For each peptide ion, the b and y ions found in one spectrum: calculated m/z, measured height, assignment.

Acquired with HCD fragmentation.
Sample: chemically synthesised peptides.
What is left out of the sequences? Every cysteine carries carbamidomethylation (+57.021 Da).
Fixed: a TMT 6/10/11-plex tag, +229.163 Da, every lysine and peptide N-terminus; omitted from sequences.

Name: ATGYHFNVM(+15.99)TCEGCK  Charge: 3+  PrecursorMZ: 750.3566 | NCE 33
m/z:301.207 rel:50 id:b1
m/z:376.276 rel:280 id:y1
m/z:380.203 rel:859 id:b5++
m/z:453.737 rel:390 id:b6++
m/z:459.276 rel:120 id:b3
m/z:510.759 rel:999 id:b7++
m/z:536.306 rel:160 id:y2
m/z:560.293 rel:460 id:b8++
m/z:593.328 rel:539 id:y3
m/z:622.340 rel:639 id:b4
m/z:633.811 rel:150 id:b9++
m/z:684.334 rel:50 id:b10++
m/z:722.370 rel:370 id:y4
m/z:759.399 rel:340 id:b5
m/z:882.401 rel:250 id:y5
m/z:906.467 rel:70 id:b6
m/z:983.449 rel:320 id:y6
m/z:1020.510 rel:120 id:b7
m/z:1119.578 rel:50 id:b8
m/z:1130.484 rel:60 id:y7

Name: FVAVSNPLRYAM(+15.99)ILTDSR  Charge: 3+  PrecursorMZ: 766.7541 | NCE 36
m/z:175.119 rel:90 id:y1
m/z:262.151 rel:999 id:y2
m/z:377.178 rel:20 id:y3
m/z:377.239 rel:130 id:b1
m/z:476.307 rel:80 id:b2
m/z:478.226 rel:20 id:y4
m/z:547.344 rel:110 id:b3
m/z:607.366 rel:60 id:b9++
m/z:646.413 rel:90 id:b4
m/z:688.898 rel:20 id:b10++
m/z:704.394 rel:40 id:y6
m/z:724.417 rel:50 id:b11++
m/z:726.387 rel:20 id:y12++
m/z:733.445 rel:60 id:b5
m/z:797.934 rel:60 id:b12++
m/z:847.488 rel:140 id:b6
m/z:851.429 rel:10 id:y7
m/z:854.476 rel:40 id:b13++
m/z:911.018 rel:30 id:b14++
m/z:911.978 rel:20 id:y16++
m/z:922.466 rel:10 id:y8
m/z:944.540 rel:10 id:b7
m/z:961.542 rel:40 id:b15++
m/z:1019.056 rel:160 id:b16++
m/z:1057.624 rel:20 id:b8
m/z:1062.572 rel:10 id:b17++
m/z:1085.530 rel:20 id:y9
m/z:1376.789 rel:10 id:b10

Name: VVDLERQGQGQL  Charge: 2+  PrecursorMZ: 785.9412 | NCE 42
m/z:132.102 rel:30 id:y1
m/z:260.160 rel:30 id:y2
m/z:317.182 rel:20 id:y3
m/z:329.239 rel:679 id:b1
m/z:428.307 rel:240 id:b2
m/z:445.241 rel:20 id:y4
m/z:471.285 rel:70 id:b6++
m/z:502.262 rel:20 id:y5
m/z:535.314 rel:30 id:b7++
m/z:543.334 rel:999 id:b3
m/z:563.825 rel:20 id:b8++
m/z:630.321 rel:40 id:y6
m/z:656.418 rel:270 id:b4
m/z:720.394 rel:30 id:b11++
m/z:785.461 rel:320 id:b5
m/z:786.422 rel:460 id:y7
m/z:915.464 rel:290 id:y8
m/z:941.562 rel:40 id:b6
m/z:1028.548 rel:509 id:y9
m/z:1143.575 rel:110 id:y10
m/z:1242.644 rel:200 id:y11

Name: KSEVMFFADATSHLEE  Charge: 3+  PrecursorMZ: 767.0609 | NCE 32
m/z:148.060 rel:70 id:y1
m/z:402.255 rel:190 id:b3++
m/z:451.789 rel:120 id:b4++
m/z:517.309 rel:360 id:b5++
m/z:527.246 rel:140 id:y4
m/z:590.844 rel:330 id:b6++
m/z:614.278 rel:90 id:y5
m/z:664.378 rel:310 id:b7++
m/z:699.896 rel:260 id:b8++
m/z:757.410 rel:999 id:b9++
m/z:786.363 rel:60 id:y7
m/z:792.928 rel:519 id:b10++
m/z:843.452 rel:370 id:b11++
m/z:886.968 rel:340 id:b12++

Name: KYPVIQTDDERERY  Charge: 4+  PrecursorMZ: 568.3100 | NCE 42
m/z:182.081 rel:130 id:y1
m/z:294.218 rel:430 id:b1++
m/z:312.167 rel:170 id:y4++
m/z:338.182 rel:150 id:y2
m/z:375.749 rel:909 id:b2++
m/z:376.688 rel:939 id:y5++
m/z:424.276 rel:200 id:b3++
m/z:434.201 rel:230 id:y6++
m/z:467.225 rel:130 id:y3
m/z:473.810 rel:999 id:b4++
m/z:491.715 rel:10 id:y7++
m/z:530.352 rel:310 id:b5++
m/z:542.239 rel:10 id:y8++
m/z:587.428 rel:140 id:b1
m/z:594.381 rel:200 id:b6++
m/z:645.019 rel:20 id:b12+++
m/z:662.810 rel:50 id:y10++
m/z:702.419 rel:60 id:b8++
m/z:712.344 rel:20 id:y11++
m/z:750.491 rel:50 id:b2
m/z:752.369 rel:50 id:y5
m/z:759.932 rel:80 id:b9++
m/z:760.871 rel:100 id:y12++
m/z:842.402 rel:30 id:y13++
m/z:946.613 rel:40 id:b4
m/z:1059.697 rel:10 id:b5

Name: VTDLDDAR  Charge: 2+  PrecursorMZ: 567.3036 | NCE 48
m/z:175.119 rel:380 id:y1
m/z:246.156 rel:999 id:y2
m/z:329.239 rel:120 id:b1
m/z:361.183 rel:130 id:y3
m/z:430.286 rel:40 id:b2
m/z:545.313 rel:260 id:b3
m/z:589.294 rel:70 id:y5
m/z:658.397 rel:20 id:b4
m/z:773.424 rel:40 id:b5
m/z:888.451 rel:30 id:b6

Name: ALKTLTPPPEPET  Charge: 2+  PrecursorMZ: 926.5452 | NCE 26
m/z:249.108 rel:10 id:y2
m/z:301.207 rel:10 id:b1
m/z:346.161 rel:460 id:y3
m/z:414.291 rel:10 id:b2
m/z:543.868 rel:120 id:b6++
m/z:572.256 rel:60 id:y5
m/z:592.394 rel:30 id:b7++
m/z:640.921 rel:30 id:b8++
m/z:669.309 rel:200 id:y6
m/z:753.968 rel:500 id:b10++
m/z:766.362 rel:999 id:y7
m/z:771.549 rel:30 id:b3
m/z:802.495 rel:20 id:b11++
m/z:867.016 rel:100 id:b12++
m/z:872.597 rel:20 id:b4
m/z:985.681 rel:80 id:b5
m/z:1086.729 rel:659 id:b6
m/z:1506.930 rel:60 id:b10

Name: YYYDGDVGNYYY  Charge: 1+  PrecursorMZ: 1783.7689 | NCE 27
m/z:393.234 rel:120 id:b1
m/z:556.297 rel:140 id:b2
m/z:719.360 rel:180 id:b3
m/z:834.387 rel:999 id:b4
m/z:891.409 rel:80 id:b5
m/z:1006.436 rel:949 id:b6
m/z:1105.504 rel:529 id:b7
m/z:1162.525 rel:200 id:b8
m/z:1276.568 rel:460 id:b9
m/z:1391.543 rel:40 id:y11
m/z:1439.632 rel:549 id:b10
m/z:1602.695 rel:420 id:b11

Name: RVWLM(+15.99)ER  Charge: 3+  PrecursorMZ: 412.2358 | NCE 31
m/z:175.119 rel:999 id:y1
m/z:193.639 rel:353 id:b1++
m/z:243.174 rel:49 id:b2++
m/z:282.644 rel:37 id:y4++
m/z:304.162 rel:219 id:y2
m/z:336.213 rel:158 id:b3++
m/z:386.271 rel:37 id:b1
m/z:392.755 rel:366 id:b4++
m/z:451.197 rel:353 id:y3
m/z:466.273 rel:195 id:b5++
m/z:530.794 rel:207 id:b6++
m/z:564.281 rel:231 id:y4
m/z:671.419 rel:37 id:b3
m/z:750.360 rel:73 id:y5
m/z:784.503 rel:61 id:b4

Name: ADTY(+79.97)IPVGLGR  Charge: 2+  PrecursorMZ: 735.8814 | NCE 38
m/z:175.119 rel:410 id:y1
m/z:232.140 rel:280 id:y2
m/z:301.207 rel:280 id:b1
m/z:345.224 rel:160 id:y3
m/z:402.246 rel:999 id:y4
m/z:416.234 rel:669 id:b2
m/z:501.314 rel:40 id:y5
m/z:517.282 rel:180 id:b3
m/z:598.367 rel:509 id:y6
m/z:711.451 rel:100 id:y7
m/z:760.312 rel:430 id:b4
m/z:873.396 rel:699 id:b5
m/z:954.481 rel:50 id:y8
m/z:970.448 rel:70 id:b6
m/z:1055.529 rel:270 id:y9
m/z:1069.517 rel:180 id:b7
m/z:1126.538 rel:80 id:b8
m/z:1170.555 rel:90 id:y10
m/z:1239.622 rel:20 id:b9
m/z:1296.644 rel:90 id:b10

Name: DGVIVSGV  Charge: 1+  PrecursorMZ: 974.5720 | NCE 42
m/z:175.108 rel:10 id:y2
m/z:262.140 rel:10 id:y3
m/z:345.197 rel:320 id:b1
m/z:402.219 rel:859 id:b2
m/z:501.287 rel:999 id:b3
m/z:614.371 rel:270 id:b4
m/z:713.440 rel:40 id:b5